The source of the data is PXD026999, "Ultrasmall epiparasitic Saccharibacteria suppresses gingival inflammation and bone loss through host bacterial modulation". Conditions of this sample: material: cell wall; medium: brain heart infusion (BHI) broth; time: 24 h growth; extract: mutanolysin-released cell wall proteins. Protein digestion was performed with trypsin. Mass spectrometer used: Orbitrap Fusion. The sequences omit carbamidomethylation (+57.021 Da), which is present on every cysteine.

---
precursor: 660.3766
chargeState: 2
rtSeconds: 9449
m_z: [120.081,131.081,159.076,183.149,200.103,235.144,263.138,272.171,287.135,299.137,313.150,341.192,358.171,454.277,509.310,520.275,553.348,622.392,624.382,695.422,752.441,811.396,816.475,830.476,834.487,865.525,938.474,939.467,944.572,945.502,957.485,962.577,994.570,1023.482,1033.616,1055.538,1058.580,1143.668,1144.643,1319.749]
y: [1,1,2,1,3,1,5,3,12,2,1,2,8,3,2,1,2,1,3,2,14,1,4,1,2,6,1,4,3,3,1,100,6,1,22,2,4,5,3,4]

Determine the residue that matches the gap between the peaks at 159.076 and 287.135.
Between the peaks lies a gap of 128.059, matching glutamine (Q), for which the residue mass is 128.059.

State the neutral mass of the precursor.
The m/z less the proton mass (1.00728), all multiplied by 2, is 1318.739 Da.

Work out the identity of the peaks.
* 341.192 = y3+
* 454.277 = y4+
* 553.348 = y5+
* 624.382 = y6+
* 695.422 = y7+
* 752.441 = y8+
* 865.525 = y9+
* 962.577 = y10+
* 1033.616 = y11+
* 159.076 = b2+
* 287.135 = b3+
* 358.171 = b4+
* 1144.643 = y12-NH3+
* 131.081 = a2+
* 1319.749 = p+
* 200.103 = int AQ
* 509.310 = int PLGAAV

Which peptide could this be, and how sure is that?
SAQAPLGAAVIGHK (99%)

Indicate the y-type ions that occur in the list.
y3, y4, y5, y6, y7, y8, y9, y10 and y11.

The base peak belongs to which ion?
The annotation at m/z 962.577 is y10+, which stands for the last 10 residues (PLGAAVIGHK), charge 1+.

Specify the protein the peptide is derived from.
Transcription elongation factor GreA (greA, A0A0V8S095), residues 119 to 132.